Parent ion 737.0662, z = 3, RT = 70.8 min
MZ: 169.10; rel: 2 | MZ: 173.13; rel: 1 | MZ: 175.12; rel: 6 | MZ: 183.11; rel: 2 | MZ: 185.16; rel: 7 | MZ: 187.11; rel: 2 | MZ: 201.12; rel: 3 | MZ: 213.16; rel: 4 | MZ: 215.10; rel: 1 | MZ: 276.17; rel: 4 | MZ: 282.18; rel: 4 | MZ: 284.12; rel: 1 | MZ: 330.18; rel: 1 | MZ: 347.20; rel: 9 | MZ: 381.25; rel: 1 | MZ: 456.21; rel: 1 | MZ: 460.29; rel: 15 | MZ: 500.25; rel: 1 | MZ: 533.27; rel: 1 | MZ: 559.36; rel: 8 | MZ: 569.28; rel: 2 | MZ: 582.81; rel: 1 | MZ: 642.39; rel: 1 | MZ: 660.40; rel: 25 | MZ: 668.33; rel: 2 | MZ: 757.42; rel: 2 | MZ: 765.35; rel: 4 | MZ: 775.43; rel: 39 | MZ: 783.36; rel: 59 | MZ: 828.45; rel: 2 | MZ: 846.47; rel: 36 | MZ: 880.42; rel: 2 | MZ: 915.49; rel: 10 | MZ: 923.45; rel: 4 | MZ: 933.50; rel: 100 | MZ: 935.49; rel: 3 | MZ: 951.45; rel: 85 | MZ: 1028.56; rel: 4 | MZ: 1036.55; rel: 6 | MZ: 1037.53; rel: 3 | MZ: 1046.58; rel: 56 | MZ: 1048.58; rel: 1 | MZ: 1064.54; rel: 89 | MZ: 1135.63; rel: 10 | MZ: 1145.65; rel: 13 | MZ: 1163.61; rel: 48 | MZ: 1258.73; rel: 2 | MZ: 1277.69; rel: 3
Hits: {"DVERPADPALVISADTVIATR": 0.99}
Modifications: none
Chemical formula: C95H161N27O33
Monoisotopic mass: 2208.1750 Da
Precursor mass error: +0.8 ppm
Share of listed intensity explained: 95%
Backbone bonds with an ion: 17 of 20
From protein: Maf-like protein (SMACR_02861, A0A8S8ZX43)
Organism: Sordaria macrospora
Observed mass: 2208.177 Da
Order not shown by the fragments: D1-V2, E3-R4, P5-A6
Peak labels:
* 175.12 = y1
* 276.17 = y2
* 347.20 = y3
* 460.29 = y4
* 559.36 = y5
* 660.40 = y6
* 775.43 = y7
* 846.47 = y8
* 933.50 = y9
* 1046.58 = y10
* 1145.65 = y11
* 1258.73 = y12
* 215.10 = b2
* 500.25 = b4
* 668.33 = b6
* 783.36 = b7
* 880.42 = b8
* 951.45 = b9
* 1064.54 = b10
* 1163.61 = b11
* 330.18 = y3-NH3
* 642.39 = y6-H2O
* 757.42 = y7-H2O
* 915.49 = y9-H2O
* 765.35 = b7-H2O
* 187.11 = a2
* 1036.55 = a10
* 169.10 = int. PA
* 173.13 = int. IS-CO
* 183.11 = int. IS-H2O
* 185.16 = int. LV-CO
* 201.12 = int. IS
* 213.16 = int. LV
* 282.18 = int. PAL
* 284.12 = int. PAD
* 381.25 = int. PALV

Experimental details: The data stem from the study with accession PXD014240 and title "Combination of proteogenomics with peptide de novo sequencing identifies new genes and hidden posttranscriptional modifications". The sample was sourced from Sordaria macrospora. Experimental condition: strain: R19027 (wild type); genotype: wild type; genome: PRJNA391581; material: mycelium; time: 7 days; medium: BMM liquid medium; method: trypsin digestion, pH 8. Protease used: trypsin.